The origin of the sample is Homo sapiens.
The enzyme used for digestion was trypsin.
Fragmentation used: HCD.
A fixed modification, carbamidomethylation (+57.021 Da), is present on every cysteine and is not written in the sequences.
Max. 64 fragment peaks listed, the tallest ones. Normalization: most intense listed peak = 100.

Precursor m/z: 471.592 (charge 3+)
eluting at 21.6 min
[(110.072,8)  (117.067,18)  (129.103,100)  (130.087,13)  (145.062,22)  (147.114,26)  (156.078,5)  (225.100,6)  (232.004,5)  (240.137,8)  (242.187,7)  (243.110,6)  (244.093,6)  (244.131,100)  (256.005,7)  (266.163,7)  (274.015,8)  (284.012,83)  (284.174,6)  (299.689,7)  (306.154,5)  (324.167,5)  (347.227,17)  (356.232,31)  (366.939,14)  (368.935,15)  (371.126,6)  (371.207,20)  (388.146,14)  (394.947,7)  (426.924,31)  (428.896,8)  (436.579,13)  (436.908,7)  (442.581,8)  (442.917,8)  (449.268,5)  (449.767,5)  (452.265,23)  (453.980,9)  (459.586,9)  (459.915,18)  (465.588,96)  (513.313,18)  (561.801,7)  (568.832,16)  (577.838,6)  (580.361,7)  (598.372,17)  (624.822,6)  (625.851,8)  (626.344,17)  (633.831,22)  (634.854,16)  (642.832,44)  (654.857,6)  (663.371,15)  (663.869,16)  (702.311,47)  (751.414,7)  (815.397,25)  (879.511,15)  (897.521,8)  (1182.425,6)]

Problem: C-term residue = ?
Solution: Residue: lysine (K).

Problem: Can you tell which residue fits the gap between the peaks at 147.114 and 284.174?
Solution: The step is 137.060; histidine (H) has residue mass 137.059 and matches it.

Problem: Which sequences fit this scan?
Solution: SGNEKGELKVSHK, 99%

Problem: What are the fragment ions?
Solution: 129.103: y1-H2O, 465.588: precursor-H2O+++, 702.311: b7, 356.232: y6++, 147.114: y1, 815.397: b8, 452.265: y4-H2O, 633.831: b12++, 145.062: b2, 371.207: y3, 117.067: a2, 513.313: y9++, 598.372: y5, 626.344: y11-NH3++, 347.227: y6-H2O++, 634.854: y11++, 663.869: y12++ isotope, 568.832: y10-H2O++, 663.371: y12++, 879.511: y8-H2O, 388.146: b4, 130.087: y1-NH3, 442.917: y12+++ isotope, 897.521: y8, 110.072: imm(H), 625.851: y11-H2O++, 442.581: y12+++, 299.689: y5++, 242.187: int. LK, 266.163: y2-H2O, 580.361: y5-H2O, 284.174: y2, 244.093: int. NE, 225.100: int. SH, 654.857: y12-NH3++, 577.838: y10++, 624.822: b12-H2O++, 371.126: b4-NH3, 449.767: y8++ isotope, 324.167: int. VSH, 449.268: y8++